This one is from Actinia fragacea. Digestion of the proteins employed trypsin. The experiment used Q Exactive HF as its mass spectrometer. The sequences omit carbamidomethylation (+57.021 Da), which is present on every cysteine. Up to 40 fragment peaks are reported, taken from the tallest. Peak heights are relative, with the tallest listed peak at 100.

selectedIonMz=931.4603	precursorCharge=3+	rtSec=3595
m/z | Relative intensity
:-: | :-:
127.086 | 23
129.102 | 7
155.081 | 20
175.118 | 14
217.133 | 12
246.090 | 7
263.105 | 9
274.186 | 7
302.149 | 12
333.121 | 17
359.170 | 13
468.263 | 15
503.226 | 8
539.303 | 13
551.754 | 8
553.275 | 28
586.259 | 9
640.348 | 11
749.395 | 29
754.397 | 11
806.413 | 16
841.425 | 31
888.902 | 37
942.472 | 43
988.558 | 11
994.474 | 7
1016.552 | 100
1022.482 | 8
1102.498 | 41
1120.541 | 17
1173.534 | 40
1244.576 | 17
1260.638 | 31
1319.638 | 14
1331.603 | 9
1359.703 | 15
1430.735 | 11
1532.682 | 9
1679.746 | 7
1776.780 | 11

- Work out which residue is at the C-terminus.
  Residue: arginine (R).

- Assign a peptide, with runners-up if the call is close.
  GPPGPFPVGPIPFGGSSAACTSNTAGHVR
How sure: 0.99

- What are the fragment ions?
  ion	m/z
b11	1016.55
y9	942.47
y10	1102.50
y11	1173.53
y18++	888.90
y8	841.43
b8	749.40
b6	553.28
a2	127.09
b2	155.08
y12	1244.58
y23++	1120.54
internal ACT	333.12
b9	806.41
y4	468.26
y27++	1319.64
y1	175.12
internal PFGG	359.17
y5	539.30
internal GPF	302.15
y6	640.35
y7	754.40
a11	988.56
y16	1532.68
y13	1331.60
y21++	1022.48
y10++	551.75
y2	274.19
y17	1679.75

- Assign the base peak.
  The ion b11 gives the peak at m/z 1016.552; it corresponds to the first 11 residues (GPPGPFPVGPI), charge 1+.

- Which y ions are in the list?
  y1, y2, y4, y5, y6, y7, y8, y9, y10, y11, y12, y13, y16, y17, y18, y21, y23 and y27.

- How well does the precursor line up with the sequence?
  The error is +3.2 ppm, given a calculated m/z of 931.4573.